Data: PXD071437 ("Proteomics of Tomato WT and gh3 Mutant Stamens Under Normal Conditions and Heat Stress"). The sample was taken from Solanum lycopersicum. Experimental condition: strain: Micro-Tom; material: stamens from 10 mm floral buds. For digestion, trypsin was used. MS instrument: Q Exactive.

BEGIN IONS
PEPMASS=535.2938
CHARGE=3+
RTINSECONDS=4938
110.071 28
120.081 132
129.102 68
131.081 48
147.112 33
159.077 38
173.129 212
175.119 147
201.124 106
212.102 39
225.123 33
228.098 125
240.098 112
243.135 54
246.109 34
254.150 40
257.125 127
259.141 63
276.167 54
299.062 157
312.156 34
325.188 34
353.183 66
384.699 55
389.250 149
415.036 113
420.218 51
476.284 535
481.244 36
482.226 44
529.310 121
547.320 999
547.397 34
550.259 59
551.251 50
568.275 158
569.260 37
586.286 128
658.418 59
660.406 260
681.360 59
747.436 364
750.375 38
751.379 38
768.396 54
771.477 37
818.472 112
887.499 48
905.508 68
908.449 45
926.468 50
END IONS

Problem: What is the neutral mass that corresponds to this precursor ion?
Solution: In daltons, 1602.860, from (m/z − 1.00728) × 3.

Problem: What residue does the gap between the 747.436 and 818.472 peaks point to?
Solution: Subtraction gives 71.036, which matches the residue mass of alanine (A) (71.037).

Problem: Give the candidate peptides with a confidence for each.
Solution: QQLESISASLASLTR, firm

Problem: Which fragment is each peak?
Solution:
int SA-CO 131.081
int SA 159.077
int SI-CO 173.129
y1 175.119
int SI 201.124
int LE-H2O 225.123
int SAS-H2O 228.098
b2-NH3 240.098
int LE 243.135
int SAS 246.109
b2 257.125
y2-NH3 259.141
y2 276.167
b3-NH3 353.183
y3 389.250
y4 476.284
b4-H2O 481.244
b4-NH3 482.226
y5-H2O 529.310
y5 547.320
b5-H2O 568.275
b5-NH3 569.260
b5 586.286
y6 660.406
b6-H2O 681.360
y7 747.436
b7-H2O 768.396
y8 818.472
y9-H2O 887.499
y9 905.508
b9-H2O 926.468